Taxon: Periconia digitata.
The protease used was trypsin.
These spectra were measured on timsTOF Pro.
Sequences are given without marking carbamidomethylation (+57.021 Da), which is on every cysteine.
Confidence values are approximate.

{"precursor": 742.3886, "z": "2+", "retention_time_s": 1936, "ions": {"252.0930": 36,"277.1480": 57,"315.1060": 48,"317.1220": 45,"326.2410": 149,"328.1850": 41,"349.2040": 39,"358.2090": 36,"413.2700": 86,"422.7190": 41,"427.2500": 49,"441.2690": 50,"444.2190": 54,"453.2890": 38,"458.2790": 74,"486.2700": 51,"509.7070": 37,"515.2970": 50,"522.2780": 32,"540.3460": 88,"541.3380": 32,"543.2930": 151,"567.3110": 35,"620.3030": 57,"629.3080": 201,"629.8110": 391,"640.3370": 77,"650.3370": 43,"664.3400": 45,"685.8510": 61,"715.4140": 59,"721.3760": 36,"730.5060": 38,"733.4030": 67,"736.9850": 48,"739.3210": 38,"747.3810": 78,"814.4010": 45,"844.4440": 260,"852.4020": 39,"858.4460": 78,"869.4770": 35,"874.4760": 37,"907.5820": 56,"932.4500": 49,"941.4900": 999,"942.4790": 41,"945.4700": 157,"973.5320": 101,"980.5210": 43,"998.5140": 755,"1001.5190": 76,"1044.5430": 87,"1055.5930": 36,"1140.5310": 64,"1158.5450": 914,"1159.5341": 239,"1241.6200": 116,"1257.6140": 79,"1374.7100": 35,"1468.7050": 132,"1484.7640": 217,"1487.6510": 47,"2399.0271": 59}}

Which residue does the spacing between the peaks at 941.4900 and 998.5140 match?
Gap 57.0240: glycine (G), residue mass 57.0215.

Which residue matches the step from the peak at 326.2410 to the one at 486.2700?
Observed difference: 160.0290. Matching residue: cysteine (C) with carbamidomethylation. Residue mass: 160.0306.

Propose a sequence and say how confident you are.
1. ILVCGPPPMVAAMK - 99%

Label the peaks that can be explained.
* 326.2410 = b3
* 422.7190 = y8++
* 458.2790 = a4
* 486.2700 = b4
* 515.2970 = a5
* 543.2930 = b5
* 629.3080 = y12++
* 640.3370 = b6
* 650.3370 = y6
* 685.8510 = y13++
* 733.4030 = p-H2O++
* 747.3810 = y7
* 844.4440 = y8
* 941.4900 = y9
* 998.5140 = y10
* 1158.5450 = y11
* 1257.6140 = y12

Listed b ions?
b3, b4, b5 and b6.

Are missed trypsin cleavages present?
Missed sites: 0.

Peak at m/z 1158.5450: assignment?
It is y11 at m/z 1158.5450: the last 11 residues (CGPPPMVAAMK), charge 1+.